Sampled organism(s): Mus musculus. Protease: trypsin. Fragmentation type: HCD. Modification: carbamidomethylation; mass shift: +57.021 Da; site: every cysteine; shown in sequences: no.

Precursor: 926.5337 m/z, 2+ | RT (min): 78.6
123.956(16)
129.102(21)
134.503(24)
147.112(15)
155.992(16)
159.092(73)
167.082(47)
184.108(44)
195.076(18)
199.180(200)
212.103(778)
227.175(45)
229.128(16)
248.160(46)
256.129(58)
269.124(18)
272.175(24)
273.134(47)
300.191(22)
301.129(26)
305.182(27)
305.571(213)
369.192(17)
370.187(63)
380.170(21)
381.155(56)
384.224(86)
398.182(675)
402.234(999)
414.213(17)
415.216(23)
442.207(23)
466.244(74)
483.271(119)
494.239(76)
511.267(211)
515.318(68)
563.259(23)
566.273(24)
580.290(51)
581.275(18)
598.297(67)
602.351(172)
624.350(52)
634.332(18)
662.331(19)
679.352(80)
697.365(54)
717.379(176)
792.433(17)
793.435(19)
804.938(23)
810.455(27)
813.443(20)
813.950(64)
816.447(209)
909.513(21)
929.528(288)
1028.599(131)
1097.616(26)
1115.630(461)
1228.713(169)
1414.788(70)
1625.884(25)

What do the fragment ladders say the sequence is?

Precursor (2+) at m/z 926.5337: neutral mass 1851.053 Da.

y-ion ladder, read starting at the C-terminus, from H2O plus a proton (19.018):
y1 147.112: +128.094 = K
y2 248.160: +101.048 = T
y3 305.182: +57.022 = G
y4 402.234: +97.052 = P
y5 515.318: +113.084 = L/I
y6 602.351: +87.033 = S
y7 717.379: +115.028 = D
y8 816.447: +99.068 = V
y9 929.528: +113.081 = L/I
y10 1028.599: +99.071 = V
y11 1115.630: +87.031 = S
y12 1228.713: +113.083 = L/I
y13 1414.788: +186.075 = W
y15 1625.884: +211.096 = a gap, perhaps N + P
Last y -> MH+ (whole peptide): 226.18 = possibly L/I + L/I

b series, read from the N-terminus, beginning at a proton (1.007):
b2 227.175: +226.168 = possibly L/I + L/I
b ion 624.350: +397.175 = an open gap

Reading, N- to C-terminus: <226.168><211.096>WLSVLVDSLPGTK (unresolved stretches are given as masses). Leu and Ile weigh the same, so both are written L.

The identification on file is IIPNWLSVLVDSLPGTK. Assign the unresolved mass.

Gap 226.168 -> II (226.168)
Gap 211.096 -> PN (211.096)
Total: 1851.051 Da calculated, 1851.053 Da from the precursor.

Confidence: almost certain
Explained peaks:
129.102,y1-H2O+
147.112,y1+
159.092,imm. W
184.108,PN-CO internal
199.180,a2+
212.103,PN internal
227.175,b2+
248.160,y2+
256.129,PGT internal
273.134,NW-CO internal
300.191,LSV internal
301.129,NW internal
305.182,y3+
384.224,y4-H2O+
398.182,PNW internal
402.234,y4+
414.213,NWL internal
415.216,LVDS internal
511.267,IPNW internal
515.318,y5+
598.297,PNWLS internal
602.351,y6+
624.350,b5+
697.365,PNWLSV internal
717.379,y7+
804.938,y15-NH3++
813.443,y15++
816.447,y8+
929.528,y9+
1028.599,y10+
1097.616,y11-H2O+
1115.630,y11+
1228.713,y12+
1414.788,y13+
1625.884,y15+